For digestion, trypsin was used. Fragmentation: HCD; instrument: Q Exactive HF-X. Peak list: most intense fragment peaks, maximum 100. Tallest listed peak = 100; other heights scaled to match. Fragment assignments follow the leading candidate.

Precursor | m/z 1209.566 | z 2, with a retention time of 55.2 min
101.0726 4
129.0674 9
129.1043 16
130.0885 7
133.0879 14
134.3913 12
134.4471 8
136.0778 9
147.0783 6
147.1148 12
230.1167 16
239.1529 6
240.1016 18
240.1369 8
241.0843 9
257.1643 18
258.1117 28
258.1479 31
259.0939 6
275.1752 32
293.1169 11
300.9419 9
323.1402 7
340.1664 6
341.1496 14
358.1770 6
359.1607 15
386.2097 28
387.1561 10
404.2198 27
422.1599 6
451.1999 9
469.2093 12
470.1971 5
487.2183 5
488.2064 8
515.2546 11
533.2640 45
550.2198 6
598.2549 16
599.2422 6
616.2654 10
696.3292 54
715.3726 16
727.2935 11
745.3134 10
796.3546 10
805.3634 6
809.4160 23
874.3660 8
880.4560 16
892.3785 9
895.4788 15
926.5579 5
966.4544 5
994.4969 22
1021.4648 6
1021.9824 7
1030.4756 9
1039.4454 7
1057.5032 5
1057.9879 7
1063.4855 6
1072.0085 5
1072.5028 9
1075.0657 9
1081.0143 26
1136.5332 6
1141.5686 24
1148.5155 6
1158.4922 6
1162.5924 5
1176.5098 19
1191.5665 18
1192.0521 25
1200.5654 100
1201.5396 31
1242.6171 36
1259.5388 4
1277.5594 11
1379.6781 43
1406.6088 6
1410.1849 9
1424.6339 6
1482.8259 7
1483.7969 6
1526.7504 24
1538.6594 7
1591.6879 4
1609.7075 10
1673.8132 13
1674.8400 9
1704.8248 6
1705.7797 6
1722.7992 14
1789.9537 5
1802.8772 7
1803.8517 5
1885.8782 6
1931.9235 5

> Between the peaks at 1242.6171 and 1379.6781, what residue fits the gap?
The gap comes to 137.0610. The residue that fits is histidine (H), residue mass 137.0589.

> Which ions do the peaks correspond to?
101.0726: imm. Q | 129.1043: y1-H2O | 130.0885: y1-NH3 | 136.0778: imm. Y | 147.1148: y1 | 230.1167: a2 | 240.1016: b2-H2O | 241.0843: b2-NH3 | 257.1643: y2-H2O | 258.1117: b2 | 258.1479: y2-NH3 | 259.0939: int. EE | 275.1752: y2 | 293.1169: int. YE | 340.1664: int. QTQ-H2O | 341.1496: b3-H2O | 358.1770: int. QTQ | 359.1607: b3 | 386.2097: y3-H2O | 387.1561: int. QEE | 404.2198: y3 | 422.1599: int. YEE | 469.2093: b4-H2O | 470.1971: b4-NH3 | 487.2183: b4 | 488.2064: int. TQEE | 515.2546: y4-H2O | 533.2640: y4 | 550.2198: int. YEEQ | 598.2549: b5-H2O | 599.2422: b5-NH3 | 616.2654: b5 | 696.3292: y5 | 727.2935: b6-H2O | 745.3134: b6 | 796.3546: b13-H2O²⁺ | 805.3634: b13²⁺ | 809.4160: y6 | 874.3660: b7-H2O | 880.4560: y7 | 892.3785: b7 | 966.4544: y15²⁺ | 994.4969: y8 | 1021.9824: y16-NH3²⁺ | 1039.4454: b8 | 1072.0085: y17-H2O²⁺ | 1072.5028: y17-NH3²⁺ | 1081.0143: y17²⁺ | 1136.5332: y18-NH3²⁺ | 1141.5686: y9 | 1148.5155: a9 | 1158.4922: b9-H2O | 1176.5098: b9 | 1200.5654: parent-H2O²⁺ | 1242.6171: y10 | 1259.5388: b10-H2O | 1277.5594: b10 | 1379.6781: y11 | 1406.6088: b11-H2O | 1424.6339: b11 | 1526.7504: y12 | 1591.6879: b13-H2O | 1609.7075: b13 | 1673.8132: y13 | 1705.7797: b14-NH3 | 1722.7992: b14 | 1802.8772: y14 | 1885.8782: b15 | 1931.9235: y15

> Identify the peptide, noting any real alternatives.
EQTQEEFFHTFNALYEEQK [99%]

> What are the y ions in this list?
y1, y2, y3, y4, y5, y6, y7, y8, y9, y10, y11, y12, y13, y14, y15 and y17.

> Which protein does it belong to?
Chromosomal replication initiator protein DnaA (dnaA, A0A1D2KLJ2, Brochothrix thermosphacta), residues 223 to 241.